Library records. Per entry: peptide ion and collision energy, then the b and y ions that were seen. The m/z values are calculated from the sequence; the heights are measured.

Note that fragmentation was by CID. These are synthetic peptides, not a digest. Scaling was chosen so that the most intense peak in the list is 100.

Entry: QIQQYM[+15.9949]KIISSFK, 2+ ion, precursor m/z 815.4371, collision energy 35
294.181	5	y2
381.213	9	y3
468.245	27	y4
485.276	14	y8 2+
498.267	5	b4
525.276	9	b8 2+
581.329	23	y5
630.836	5	y10 2+
661.330	5	b5
668.850	9	b11 2+
694.413	23	y6
742.384	14	b12 2+
751.408	23	y12 2+
808.366	100	b6
822.508	5	y7
969.544	9	y8
1049.545	9	b8
1132.607	14	y9
1162.629	9	b9
1260.666	9	y10
1388.724	5	y11

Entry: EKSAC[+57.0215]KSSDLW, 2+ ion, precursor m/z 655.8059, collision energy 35
205.097	25	y1
258.145	10	b2
318.181	40	y2
345.177	5	b3
416.214	10	b4
497.219	15	b9 2+
527.237	15	y9 2+
553.761	100	b10 2+
576.245	10	b5
591.285	45	y10 2+
607.272	10	y5
704.340	25	b6
735.367	25	y6
878.404	10	b8
895.398	30	y7
966.435	20	y8
993.431	40	b9
1053.467	100	y9
1106.515	35	b10

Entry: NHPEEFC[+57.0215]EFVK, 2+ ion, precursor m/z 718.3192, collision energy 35
252.109	26	b2
393.250	2	y3
478.204	1	b4
522.292	2	y4
592.768	16	y9 2+
595.732	1	b9 2+
607.247	2	b5
661.298	8	y10 2+
682.323	3	y5
754.315	1	b6
829.391	3	y6
958.434	4	y7
1043.389	5	b8
1087.476	3	y8
1184.529	100	y9
1190.457	3	b9
1289.526	4	b10

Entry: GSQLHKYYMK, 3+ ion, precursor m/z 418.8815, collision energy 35
145.061	10	b2
147.113	11	y1
273.119	8	b3
278.153	4	y2
302.644	3	y4 2+
326.182	8	b6 2+
366.691	36	y5 2+
386.203	7	b4
407.714	100	b7 2+
435.221	39	y6 2+
441.217	11	y3
489.246	12	b8 2+
491.763	75	y7 2+
523.262	19	b5
554.766	54	b9 2+
555.792	99	y8 2+
599.308	11	y9 2+
604.280	26	y4
651.357	3	b6
732.375	6	y5
869.434	1	y6

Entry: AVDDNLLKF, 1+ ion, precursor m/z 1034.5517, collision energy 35
407.265	2	y3
515.210	6	b5
520.349	2	y4
628.294	10	b6
741.378	2	b7
869.473	100	b8

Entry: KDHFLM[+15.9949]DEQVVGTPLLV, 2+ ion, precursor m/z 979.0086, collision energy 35
441.307	22	y4
528.257	1	b4
542.355	2	y5
599.376	3	y6
630.290	1	b10 2+
641.341	2	b5
679.824	1	b11 2+
698.445	6	y7
708.335	2	b12 2+
758.859	11	b13 2+
788.376	3	b6
797.513	2	y8
807.385	4	b14 2+
857.448	2	y15 2+
863.927	39	b15 2+
903.403	6	b7
914.961	3	y16 2+
920.469	100	b16 2+
925.572	5	y9
1032.446	3	b8
1054.614	2	y10
1160.504	4	b9
1259.573	13	b10
1316.677	1	y12
1358.641	29	b11
1415.662	4	b12
1516.710	28	b13

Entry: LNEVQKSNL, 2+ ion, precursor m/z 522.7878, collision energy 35
228.134	30	b2
231.140	2	y4 2+
246.145	11	y2
333.177	4	y3
344.703	30	y6 2+
357.177	46	b3
400.219	9	b7 2+
409.224	6	y7 2+
456.245	85	b4
457.241	100	b8 2+
461.272	24	y4
466.246	17	y8 2+
584.304	26	b5
589.330	57	y5
688.399	44	y6
712.399	7	b6
799.431	26	b7
817.441	43	y7
913.474	9	b8
931.484	6	y8

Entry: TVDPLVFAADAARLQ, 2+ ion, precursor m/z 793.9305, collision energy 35
260.160	10	y2
316.150	5	b3
416.262	29	y3
487.299	16	y4
526.287	6	b5
558.336	16	y5
625.356	39	b6
636.359	40	y12 2+
664.354	8	b13 2+
673.363	29	y6
693.872	7	y13 2+
720.896	11	b14 2+
743.407	2	y14 2+
744.400	33	y7
772.424	19	b7
815.437	37	y8
843.461	14	b8
914.498	9	b9
962.505	100	y9
1029.525	7	b10
1061.574	17	y10
1100.562	6	b11
1171.599	8	b12
1174.658	2	y11
1271.711	16	y12
1327.700	33	b13
1386.738	10	y13
1440.785	22	b14

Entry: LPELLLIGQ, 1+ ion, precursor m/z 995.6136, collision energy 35
340.187	9	b3
453.271	13	b4
566.355	28	b5
656.434	2	y6
679.439	94	b6
792.523	100	b7
849.544	31	b8
882.529	3	y8

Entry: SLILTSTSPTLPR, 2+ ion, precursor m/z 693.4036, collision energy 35
201.123	3	b2
272.172	48	y2
314.207	16	b3
335.698	1	y6 2+
385.256	11	y3
386.222	5	y7 2+
427.292	15	b4
429.738	4	y8 2+
480.261	7	y9 2+
486.303	11	y4
528.339	28	b5
536.803	15	y10 2+
583.356	100	y5
593.346	23	y11 2+
615.371	21	b6
649.888	31	y12 2+
670.388	88	y6
716.419	17	b7
771.436	46	y7
803.451	46	b8
858.468	52	y8
900.504	9	b9
959.516	46	y9
1001.551	13	b10
1072.600	21	y10
1114.635	43	b11
1185.684	3	y11
1211.688	1	b12

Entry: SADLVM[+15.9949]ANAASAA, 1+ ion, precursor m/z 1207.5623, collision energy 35
486.256	3	b5
633.291	6	b6
704.328	13	b7
722.314	9	y8
818.371	9	b8
821.382	7	y9
889.408	28	b9
960.445	48	b10
1047.478	39	b11
1049.493	4	y11
1118.515	100	b12
1120.530	2	y12

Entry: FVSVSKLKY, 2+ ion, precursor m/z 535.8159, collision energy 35
182.081	6	y1
247.144	30	b2
310.176	6	y2
334.176	7	b3
412.747	36	y7 2+
423.260	4	y3
433.245	1	b4
445.279	15	b8 2+
462.282	10	y8 2+
520.277	2	b5
551.355	4	y4
638.387	26	y5
648.372	2	b6
737.456	10	y6
761.456	11	b7
824.488	100	y7
889.551	11	b8
923.556	2	y8

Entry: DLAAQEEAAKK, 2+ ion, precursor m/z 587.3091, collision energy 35
229.118	36	b2
275.208	6	y2
300.155	33	b3
346.245	7	y3
371.193	12	b4
402.217	4	y7 2+
417.282	14	y4
437.735	31	y8 2+
473.254	100	y9 2+
499.251	5	b5
514.256	3	b10 2+
529.796	73	y10 2+
546.325	23	y5
628.294	6	b6
675.367	47	y6
757.336	5	b7
803.426	55	y7
828.373	7	b8
874.463	70	y8
899.411	13	b9
945.500	54	y9
1027.505	4	b10